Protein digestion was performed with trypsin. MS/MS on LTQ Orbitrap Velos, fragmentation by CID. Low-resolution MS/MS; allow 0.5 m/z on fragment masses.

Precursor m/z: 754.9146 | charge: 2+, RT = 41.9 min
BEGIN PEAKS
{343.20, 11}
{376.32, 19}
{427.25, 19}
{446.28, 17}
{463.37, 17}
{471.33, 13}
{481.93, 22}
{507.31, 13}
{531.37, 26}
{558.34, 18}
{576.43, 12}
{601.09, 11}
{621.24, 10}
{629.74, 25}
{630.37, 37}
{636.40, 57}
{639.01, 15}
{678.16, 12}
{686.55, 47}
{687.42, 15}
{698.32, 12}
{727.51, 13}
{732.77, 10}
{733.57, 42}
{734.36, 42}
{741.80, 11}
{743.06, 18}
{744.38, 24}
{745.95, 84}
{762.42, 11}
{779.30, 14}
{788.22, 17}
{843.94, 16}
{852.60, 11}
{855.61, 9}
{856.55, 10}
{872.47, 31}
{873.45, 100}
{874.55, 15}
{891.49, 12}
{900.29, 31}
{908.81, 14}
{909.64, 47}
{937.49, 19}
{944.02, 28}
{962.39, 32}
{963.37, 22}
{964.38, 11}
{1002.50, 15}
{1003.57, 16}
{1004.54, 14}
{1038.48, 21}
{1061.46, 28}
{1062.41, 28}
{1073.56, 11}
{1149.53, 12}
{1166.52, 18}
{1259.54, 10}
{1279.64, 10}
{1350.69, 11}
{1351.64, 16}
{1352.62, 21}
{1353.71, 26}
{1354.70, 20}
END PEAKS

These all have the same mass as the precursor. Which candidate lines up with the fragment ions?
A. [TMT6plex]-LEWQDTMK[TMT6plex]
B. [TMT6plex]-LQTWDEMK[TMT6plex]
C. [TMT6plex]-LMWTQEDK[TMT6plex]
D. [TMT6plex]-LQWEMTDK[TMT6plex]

B: [TMT6plex]-LQTWDEMK[TMT6plex]. How many b and y ions does each candidate match? 5 for A, 10 for B, 3 for C and 6 for D.

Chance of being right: 99%
Assignments: 873.45 b5+ | 745.95 precursor-H2O++ | 636.40 y3+ | 1038.48 y6+ | 937.49 y5+ | 376.32 y1+ | 1166.52 y7+ | 874.55 b5+ 13C | 1002.50 b6+ | 507.31 y2+ | 471.33 b2+ | 1149.53 y7-NH3+ | 343.20 b1+ | 855.61 b5-H2O+